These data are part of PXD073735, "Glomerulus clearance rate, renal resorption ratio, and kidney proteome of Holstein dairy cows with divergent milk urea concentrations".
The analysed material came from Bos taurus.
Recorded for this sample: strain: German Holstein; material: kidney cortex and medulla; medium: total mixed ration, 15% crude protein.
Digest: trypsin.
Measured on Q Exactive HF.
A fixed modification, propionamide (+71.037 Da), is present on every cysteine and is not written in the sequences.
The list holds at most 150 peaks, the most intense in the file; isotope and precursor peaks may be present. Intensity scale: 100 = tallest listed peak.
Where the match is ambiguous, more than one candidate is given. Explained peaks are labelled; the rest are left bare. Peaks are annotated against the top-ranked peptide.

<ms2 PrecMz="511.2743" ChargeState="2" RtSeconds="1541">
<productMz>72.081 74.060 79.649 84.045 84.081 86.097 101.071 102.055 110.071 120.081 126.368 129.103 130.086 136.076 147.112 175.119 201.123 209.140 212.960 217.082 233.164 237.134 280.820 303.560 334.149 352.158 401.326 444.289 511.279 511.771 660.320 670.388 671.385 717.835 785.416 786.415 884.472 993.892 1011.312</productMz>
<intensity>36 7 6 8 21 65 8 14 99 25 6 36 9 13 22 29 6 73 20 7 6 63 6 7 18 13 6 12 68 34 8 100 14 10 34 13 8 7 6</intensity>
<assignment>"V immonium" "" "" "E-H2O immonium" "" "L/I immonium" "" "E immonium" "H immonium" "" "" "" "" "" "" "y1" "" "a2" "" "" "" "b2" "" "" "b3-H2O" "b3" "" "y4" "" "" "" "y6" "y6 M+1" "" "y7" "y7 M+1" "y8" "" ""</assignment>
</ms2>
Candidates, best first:
#1 HVDPEGVIR: 99%
Mods: none
Molecular formula: C44H72N14O14
Monoisotopic mass: 1020.5352 Da
Share of listed intensity explained: 63%
Backbone bonds with an ion: 5 of 8
Observed mass: 1020.534 Da
Order not fixed by the main ion series: P4-E5, G6-I8